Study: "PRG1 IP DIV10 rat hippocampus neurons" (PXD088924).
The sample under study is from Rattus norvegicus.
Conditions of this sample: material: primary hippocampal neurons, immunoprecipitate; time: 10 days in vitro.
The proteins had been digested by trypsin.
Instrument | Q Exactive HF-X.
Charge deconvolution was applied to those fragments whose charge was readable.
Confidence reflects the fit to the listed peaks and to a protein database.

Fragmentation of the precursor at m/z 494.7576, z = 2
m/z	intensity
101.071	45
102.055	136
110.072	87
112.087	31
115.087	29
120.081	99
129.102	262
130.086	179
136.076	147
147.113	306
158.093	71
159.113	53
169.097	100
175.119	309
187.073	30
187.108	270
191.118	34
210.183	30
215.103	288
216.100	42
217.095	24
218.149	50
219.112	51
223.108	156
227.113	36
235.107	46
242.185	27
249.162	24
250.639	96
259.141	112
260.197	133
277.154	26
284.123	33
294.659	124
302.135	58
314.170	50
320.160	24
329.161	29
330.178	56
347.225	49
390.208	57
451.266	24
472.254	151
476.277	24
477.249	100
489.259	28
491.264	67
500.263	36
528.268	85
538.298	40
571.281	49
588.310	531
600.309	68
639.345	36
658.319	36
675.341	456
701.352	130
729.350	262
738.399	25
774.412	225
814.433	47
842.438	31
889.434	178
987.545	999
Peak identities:
* 588.310 = y5
* 675.341 = y6
* 175.119 = y1
* 215.103 = b2
* 187.108 = a2
* 774.412 = y7
* 889.434 = y8
* 294.659 = y5++
* 158.093 = y1-NH3
* 491.264 = y4
* 302.135 = DVS internal
* 390.208 = y3
* 314.170 = b3
* 571.281 = y5-NH3
* 101.071 = immonium Q
* 658.319 = y6-NH3
* 284.123 = DVS-H2O internal
* 112.087 = immonium R-NH3
Best candidate: VDVSPTSQR (very strong)
Modified residues: none
Formula: C40H69N13O16
Monoisotopic mass: 987.4985 Da
Precursor error: +2.1 ppm
Backbone bonds with an ion: 7 of 8
Source protein: Aconitate hydratase, mitochondrial (Aco2, Q9ER34)
Organism: Rattus norvegicus
Neutral mass: 987.501 Da